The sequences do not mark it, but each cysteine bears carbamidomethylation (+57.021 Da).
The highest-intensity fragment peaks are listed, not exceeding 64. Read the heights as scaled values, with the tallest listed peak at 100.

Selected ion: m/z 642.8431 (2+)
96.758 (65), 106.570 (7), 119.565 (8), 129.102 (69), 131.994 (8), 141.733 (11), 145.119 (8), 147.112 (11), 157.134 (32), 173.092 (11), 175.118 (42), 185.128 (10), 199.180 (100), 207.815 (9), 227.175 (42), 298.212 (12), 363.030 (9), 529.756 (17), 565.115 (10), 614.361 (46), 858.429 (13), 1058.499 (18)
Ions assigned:
- 157.134: LA-CO internal
- 175.118: y1
- 185.128: LA internal
- 199.180: a2
- 227.175: b2
- 298.212: b3
- 529.756: y9++
- 614.361: y5
- 858.429: y7
- 1058.499: y9
Candidate: LLAEEDPDKVR - 99%
PTMs: none | Molecular formula: C55H93N15O20 | Theoretical neutral mass: 1283.6721 Da | Share of listed intensity explained: 59% | Protein match: PAT complex subunit CCDC47 (TRIADDRAFT_55006, B3RQI9)

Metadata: Biological source: Trichoplax sp. H2. The sample: material: whole animals. Protease for the digest: trypsin. Setup: Q Exactive, HCD.